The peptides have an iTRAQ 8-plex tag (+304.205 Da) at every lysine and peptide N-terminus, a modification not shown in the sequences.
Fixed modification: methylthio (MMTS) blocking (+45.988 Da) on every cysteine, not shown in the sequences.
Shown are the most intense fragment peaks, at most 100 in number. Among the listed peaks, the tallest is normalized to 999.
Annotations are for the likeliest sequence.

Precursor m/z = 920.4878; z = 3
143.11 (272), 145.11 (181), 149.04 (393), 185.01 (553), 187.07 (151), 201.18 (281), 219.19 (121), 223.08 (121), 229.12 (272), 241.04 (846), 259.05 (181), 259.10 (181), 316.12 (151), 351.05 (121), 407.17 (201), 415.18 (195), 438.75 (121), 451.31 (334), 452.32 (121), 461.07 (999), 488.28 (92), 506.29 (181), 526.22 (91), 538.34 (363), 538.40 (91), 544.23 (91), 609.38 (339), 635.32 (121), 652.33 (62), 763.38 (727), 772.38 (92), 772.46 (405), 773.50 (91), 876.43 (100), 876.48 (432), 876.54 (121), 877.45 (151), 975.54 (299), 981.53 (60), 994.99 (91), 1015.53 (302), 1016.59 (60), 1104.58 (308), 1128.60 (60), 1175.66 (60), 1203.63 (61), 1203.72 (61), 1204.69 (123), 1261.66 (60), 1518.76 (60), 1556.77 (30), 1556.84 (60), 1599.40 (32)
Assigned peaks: y1 +K (451.31), y2 +S (538.34), y3 +A (609.38), y4 +Y (772.46), y6 +NE (1015.53), y7 +I (1128.60), y11 (1556.77), b2 +NS (506.29), b3 +E (635.32), b4 +Q (763.38), b5 +I (876.48), b6 +V (975.54), b7 +E (1104.58), b8 +V (1203.63), b11 +GEE (1518.76), b2-H2O (488.28), a8 (1175.66), internal-EVGE (415.18)
Interpretation: NSEQIVEVGEELINEYASK (very high, 99%)
Mods: only the fixed ones
Calculated mass: 2758.4486 Da
Matched intensity: 39%
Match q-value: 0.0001
Source protein: ER membrane protein complex subunit 2 (EMC2, Q15006)
Organism: Homo sapiens
Residues the ladder does not order: N1-S2, G9-E11, N14-E15

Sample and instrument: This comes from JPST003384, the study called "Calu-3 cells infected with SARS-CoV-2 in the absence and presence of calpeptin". Species: Homo sapiens. Recorded for this sample: strain: Calu-3; material: cells. Proteins were proteolysed with trypsin. The instrument in this experiment was TripleTOF 5600.